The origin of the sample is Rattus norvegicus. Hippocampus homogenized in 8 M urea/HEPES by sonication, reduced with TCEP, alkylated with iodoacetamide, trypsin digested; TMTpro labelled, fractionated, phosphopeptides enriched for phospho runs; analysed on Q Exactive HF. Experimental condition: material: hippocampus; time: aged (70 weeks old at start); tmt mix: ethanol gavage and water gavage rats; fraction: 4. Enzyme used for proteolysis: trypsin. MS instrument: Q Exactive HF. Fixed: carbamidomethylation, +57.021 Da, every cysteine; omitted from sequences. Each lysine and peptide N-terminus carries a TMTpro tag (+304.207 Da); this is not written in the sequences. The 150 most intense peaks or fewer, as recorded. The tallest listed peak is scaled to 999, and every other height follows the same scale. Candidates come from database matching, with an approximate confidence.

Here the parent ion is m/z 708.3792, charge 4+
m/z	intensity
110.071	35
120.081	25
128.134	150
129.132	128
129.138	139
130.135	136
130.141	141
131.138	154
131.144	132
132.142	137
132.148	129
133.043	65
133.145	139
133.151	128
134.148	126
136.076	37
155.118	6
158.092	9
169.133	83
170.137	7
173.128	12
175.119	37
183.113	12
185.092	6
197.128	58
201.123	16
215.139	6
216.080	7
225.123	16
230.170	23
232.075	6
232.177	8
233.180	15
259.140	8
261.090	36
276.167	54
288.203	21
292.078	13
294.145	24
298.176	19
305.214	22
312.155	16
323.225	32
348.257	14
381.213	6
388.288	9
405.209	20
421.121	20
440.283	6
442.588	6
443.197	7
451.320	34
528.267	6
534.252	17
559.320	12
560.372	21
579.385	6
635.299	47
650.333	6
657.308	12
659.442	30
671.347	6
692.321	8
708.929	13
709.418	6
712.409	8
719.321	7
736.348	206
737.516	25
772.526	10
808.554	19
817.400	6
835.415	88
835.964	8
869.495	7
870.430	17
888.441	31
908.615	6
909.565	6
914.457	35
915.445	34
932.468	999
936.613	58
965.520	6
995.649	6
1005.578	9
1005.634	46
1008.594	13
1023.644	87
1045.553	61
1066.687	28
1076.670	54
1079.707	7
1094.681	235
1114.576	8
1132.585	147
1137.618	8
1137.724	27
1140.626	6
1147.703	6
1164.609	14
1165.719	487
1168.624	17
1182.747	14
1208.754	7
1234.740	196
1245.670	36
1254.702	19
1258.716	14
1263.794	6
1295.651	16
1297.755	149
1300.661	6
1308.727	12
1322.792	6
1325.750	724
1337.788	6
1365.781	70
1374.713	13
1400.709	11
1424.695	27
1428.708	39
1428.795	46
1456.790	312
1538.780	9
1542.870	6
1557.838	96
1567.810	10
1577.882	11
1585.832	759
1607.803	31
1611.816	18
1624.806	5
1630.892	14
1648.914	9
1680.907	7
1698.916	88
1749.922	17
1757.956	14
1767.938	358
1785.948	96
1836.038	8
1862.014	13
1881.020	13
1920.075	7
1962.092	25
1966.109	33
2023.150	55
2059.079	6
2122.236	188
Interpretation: KAQSAACMEISLPVTTEETR
Probability correct: 0.99
Modified residues: only the fixed ones
Formula: C107[13C]14H206N28[15N]4O40S2
Error: +0.5 ppm
From protein: Syntaxin binding protein 5L (Stxbp5l, D3ZU84)
Residues: 789-808
Protein's organism: Rattus norvegicus
Assignments: 128.134 [reporter ion] | 129.132 [reporter ion] | 129.138 [reporter ion] | 130.135 [reporter ion] | 130.141 [reporter ion] | 131.138 [reporter ion] | 131.144 [reporter ion] | 132.142 [reporter ion] | 132.148 [reporter ion] | 133.043 [imm. C(cam)] | 133.145 [reporter ion] | 133.151 [reporter ion] | 134.148 [reporter ion] | 158.092 [y1-17] | 169.133 [internal PV-28] | 170.137 [internal PV-28 iso1] | 173.128 [internal IS-28] | 175.119 [y1] | 183.113 [internal IS-18] | 197.128 [internal PV] | 201.123 [internal IS] | 232.075 [internal AC] | 259.140 [y2-17] | 261.090 [internal ME] | 276.167 [y2] | 292.078 [internal CM] | 298.176 [internal SLP] | 305.214 [whole tag] | 405.209 [y3] | 421.121 [internal CME] | 528.267 [internal PVTTE] | 534.252 [y4] | 635.299 [y5] | 657.308 [internal PVTTEE] | 719.321 [y6-17] | 736.348 [y6] | 737.516 [b1] | 808.554 [b2] | 817.400 [y7-18] | 835.415 [y7] | 908.615 [a3] | 914.457 [y8-18] | 915.445 [y8-17] | 932.468 [y8] | 936.613 [b3] | 995.649 [a4] | 1005.634 [b4-18] | 1023.644 [b4] | 1045.553 [y9] | 1066.687 [a5] | 1076.670 [b5-18] | 1094.681 [b5] | 1114.576 [y10-18] | 1132.585 [y10] | 1137.724 [a6] | 1147.703 [b6-18] | 1165.719 [b6] | 1245.670 [y11] | 1297.755 [a7] | 1308.727 [b7-17] | 1325.750 [b7] | 1374.713 [y12] | 1428.795 [a8] | 1456.790 [b8] | 1557.838 [a9] | 1567.810 [b9-18] | 1585.832 [b9] | 1680.907 [b10-18] | 1698.916 [b10] | 1757.956 [a11] | 1767.938 [b11-18] | 1785.948 [b11] | 1881.020 [b12-18]